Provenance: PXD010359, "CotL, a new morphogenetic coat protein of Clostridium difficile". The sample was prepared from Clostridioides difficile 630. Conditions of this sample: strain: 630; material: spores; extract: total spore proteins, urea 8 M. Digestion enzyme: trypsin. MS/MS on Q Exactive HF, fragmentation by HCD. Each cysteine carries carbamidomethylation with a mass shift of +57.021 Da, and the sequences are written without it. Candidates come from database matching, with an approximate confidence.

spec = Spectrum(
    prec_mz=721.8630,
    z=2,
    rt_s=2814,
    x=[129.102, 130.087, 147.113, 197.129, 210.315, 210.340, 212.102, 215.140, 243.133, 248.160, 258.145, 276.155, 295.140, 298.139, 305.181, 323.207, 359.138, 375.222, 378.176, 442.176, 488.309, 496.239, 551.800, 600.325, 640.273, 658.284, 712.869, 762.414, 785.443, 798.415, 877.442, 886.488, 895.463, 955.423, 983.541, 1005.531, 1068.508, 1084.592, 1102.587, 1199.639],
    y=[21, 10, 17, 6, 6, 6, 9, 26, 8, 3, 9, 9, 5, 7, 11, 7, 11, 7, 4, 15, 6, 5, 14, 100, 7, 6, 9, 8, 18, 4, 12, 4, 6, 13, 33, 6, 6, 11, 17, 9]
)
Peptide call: PGGM[Oxidation]TPTPAEIVEK
Est. probability: 99%
Calculated mass: 1441.7123 Da
Precursor mass error: -0.6 ppm
Intensity explained: 76%
Backbone bonds with an ion: 9 of 13
Species: Clostridioides difficile
Residues the ladder does not order: P1-G3, P8-E10
Fragment ions:
  147.113 y1
  276.155 y2
  375.222 y3
  488.309 y4
  785.443 y7
  886.488 y8
  983.541 y9
  1084.592 y10
  212.102 b3
  359.138 b4
  658.284 b7
  955.423 b10
  1068.508 b11
  129.102 y1-H2O
  130.087 y1-NH3
  258.145 y2-H2O
  600.325 y5-NH3
  295.140 b4-CH4SO
  442.176 b5-H2O
  640.273 b7-H2O
  712.869 prec-H2O++
  215.140 internal-EI-CO
  243.133 internal-EI
  298.139 internal-PAE
  496.239 internal-PTPAE